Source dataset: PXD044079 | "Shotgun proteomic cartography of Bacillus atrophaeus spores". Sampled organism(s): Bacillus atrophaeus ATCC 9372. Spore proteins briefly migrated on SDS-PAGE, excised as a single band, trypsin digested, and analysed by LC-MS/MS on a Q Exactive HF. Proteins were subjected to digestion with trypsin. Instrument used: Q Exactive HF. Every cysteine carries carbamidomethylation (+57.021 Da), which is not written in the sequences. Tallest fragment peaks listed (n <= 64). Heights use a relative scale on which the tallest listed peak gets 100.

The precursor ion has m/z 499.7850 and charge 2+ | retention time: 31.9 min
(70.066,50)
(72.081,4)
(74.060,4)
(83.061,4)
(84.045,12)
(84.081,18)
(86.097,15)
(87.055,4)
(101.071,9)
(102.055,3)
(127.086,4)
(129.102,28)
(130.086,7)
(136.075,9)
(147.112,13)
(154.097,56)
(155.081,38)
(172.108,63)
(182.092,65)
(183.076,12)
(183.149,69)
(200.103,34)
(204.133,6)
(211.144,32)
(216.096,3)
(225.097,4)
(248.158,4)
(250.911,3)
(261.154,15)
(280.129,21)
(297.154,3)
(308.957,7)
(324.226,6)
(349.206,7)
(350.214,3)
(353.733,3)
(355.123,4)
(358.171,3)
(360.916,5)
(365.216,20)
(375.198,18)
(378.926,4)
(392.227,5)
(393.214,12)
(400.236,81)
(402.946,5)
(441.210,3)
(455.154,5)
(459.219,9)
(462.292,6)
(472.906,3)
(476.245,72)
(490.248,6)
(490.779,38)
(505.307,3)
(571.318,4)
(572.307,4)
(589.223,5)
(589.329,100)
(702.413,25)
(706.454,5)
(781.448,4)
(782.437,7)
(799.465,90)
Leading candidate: QAPIITNGGK
Certainty: 0.99
Elemental formula: C43H75N13O14 | Calculated monoisotopic mass: 997.5556 Da | Mass error: -0.2 ppm | Intensity explained: 81% | Observed mass: 997.555 Da | Residues the ladder does not order: Q1-A2
Labelled peaks: 147.112: y1, 204.133: y2, 261.154: y3, 375.198: y4, 476.245: y5, 589.329: y6, 702.413: y7, 799.465: y8, 400.236: y8²⁺, 200.103: b2, 297.154: b3, 129.102: y1-H2O, 130.086: y1-NH3, 358.171: y4-NH3, 459.219: y5-NH3, 571.318: y6-H2O, 572.307: y6-NH3, 781.448: y8-H2O, 782.437: y8-NH3, 182.092: b2-H2O, 183.076: b2-NH3, 280.129: b3-NH3, 392.227: b4-H2O, 393.214: b4-NH3, 505.307: b5-H2O, 101.071: a1, 172.108: a2, 490.779: parent-H2O²⁺, 183.149: PI-CO internal, 211.144: PI internal, 216.096: TN internal, 324.226: PII internal, 70.066: imm P, 74.060: imm T, 84.045: imm Q-NH3, 84.081: imm K-NH3, 86.097: imm L/I, 87.055: imm N